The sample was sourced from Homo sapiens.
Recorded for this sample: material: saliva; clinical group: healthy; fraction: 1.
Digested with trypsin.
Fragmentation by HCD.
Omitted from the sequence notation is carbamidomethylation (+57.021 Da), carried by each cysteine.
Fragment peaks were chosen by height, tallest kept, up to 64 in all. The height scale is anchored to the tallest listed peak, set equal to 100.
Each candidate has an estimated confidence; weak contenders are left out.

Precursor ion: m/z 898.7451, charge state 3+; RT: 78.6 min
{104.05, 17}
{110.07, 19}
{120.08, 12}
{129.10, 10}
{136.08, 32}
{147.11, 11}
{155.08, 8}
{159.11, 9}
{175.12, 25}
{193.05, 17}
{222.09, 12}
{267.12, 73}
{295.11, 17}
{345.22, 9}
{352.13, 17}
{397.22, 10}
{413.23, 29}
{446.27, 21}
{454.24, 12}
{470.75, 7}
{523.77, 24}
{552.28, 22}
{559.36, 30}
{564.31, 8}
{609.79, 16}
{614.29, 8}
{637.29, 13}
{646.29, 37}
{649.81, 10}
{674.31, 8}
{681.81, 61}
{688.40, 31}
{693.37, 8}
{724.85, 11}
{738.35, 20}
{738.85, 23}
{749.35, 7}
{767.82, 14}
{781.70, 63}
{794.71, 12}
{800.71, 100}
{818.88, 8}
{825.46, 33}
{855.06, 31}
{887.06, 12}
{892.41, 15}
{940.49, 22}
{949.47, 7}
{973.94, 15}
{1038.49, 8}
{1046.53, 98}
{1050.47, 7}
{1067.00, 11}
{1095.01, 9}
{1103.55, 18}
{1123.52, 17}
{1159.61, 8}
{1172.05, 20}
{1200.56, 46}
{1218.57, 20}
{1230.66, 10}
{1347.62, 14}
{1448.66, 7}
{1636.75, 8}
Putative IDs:
1) MYGPGGGKYFSTTEDYDHEITGLR: almost certain
Mods: none | Molecular formula: C119H172N30O40S | Precursor mass error: +2.5 ppm | Intensity explained: 64% | Protein: Pancreatic adenocarcinoma up-regulated factor (ZG16B, Q96DA0) | Residues: 19-42 | Protein's organism: Homo sapiens | Neutral mass: 2693.213 Da | Residues the ladder does not order: G6-K8, S11-T12, G22-L23
Peak assignments:
imm. M	104.05
imm. H	110.07
imm. F	120.08
imm. Y	136.08
internal GP	155.08
y1	175.12
a2	267.12
b2	295.11
y3	345.22
b3	352.13
internal PGGGK	397.22
y7(2+)	413.23
y4	446.27
y8(2+)	470.75
y9(2+)	552.28
y5	559.36
y10(2+)	609.79
b13(2+)	674.31
y6	688.40
y21(3+)	781.70
y22(3+)	800.71
y14(2+)	818.88
y7	825.46
y23(3+)	855.06
y15(2+)	892.41
y8	940.49
y16(2+)	973.94
y19(2+)	1095.01
y9	1103.55
y20(2+)	1123.52
y21(2+)	1172.05
y22(2+)	1200.56
y10	1218.57
p(2+)	1347.62
y12	1448.66
y14	1636.75